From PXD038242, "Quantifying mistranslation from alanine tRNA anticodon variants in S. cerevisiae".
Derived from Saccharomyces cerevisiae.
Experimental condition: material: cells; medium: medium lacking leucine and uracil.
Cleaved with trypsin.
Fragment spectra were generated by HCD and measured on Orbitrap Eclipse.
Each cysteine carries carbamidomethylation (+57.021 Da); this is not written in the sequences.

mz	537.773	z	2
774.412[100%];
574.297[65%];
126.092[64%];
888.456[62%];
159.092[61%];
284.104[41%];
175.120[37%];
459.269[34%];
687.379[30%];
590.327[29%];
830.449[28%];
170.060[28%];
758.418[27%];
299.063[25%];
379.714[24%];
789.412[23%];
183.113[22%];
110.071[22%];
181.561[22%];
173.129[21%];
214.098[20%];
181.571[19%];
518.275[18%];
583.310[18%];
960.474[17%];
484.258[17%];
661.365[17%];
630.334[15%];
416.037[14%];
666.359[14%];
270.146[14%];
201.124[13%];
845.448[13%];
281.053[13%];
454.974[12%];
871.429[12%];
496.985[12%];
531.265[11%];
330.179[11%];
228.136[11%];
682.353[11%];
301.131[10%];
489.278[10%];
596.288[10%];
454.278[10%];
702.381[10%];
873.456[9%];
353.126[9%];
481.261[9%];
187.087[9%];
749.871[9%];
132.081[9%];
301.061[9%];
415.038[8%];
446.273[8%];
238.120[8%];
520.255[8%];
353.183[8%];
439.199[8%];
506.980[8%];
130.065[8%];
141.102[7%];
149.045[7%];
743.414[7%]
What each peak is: 175.12 y1; 459.27 y3; 574.30 y4; 687.38 y5; 774.41 y6; 888.46 y7; 301.13 b2; 871.43 y7-NH3; 284.10 b2-NH3; 126.09 immonium K(ac)-NH3; 159.09 immonium W
Interpretation: WNSLDK(ac)NR (confidence 0.99)
Calculated monoisotopic mass: 1073.5254 Da | Cleavages seen: 6 of 7 | Protein: Cell division cycle protein CDT1 (TAH11, P47112) | Residues whose order the peaks leave open: K6-N7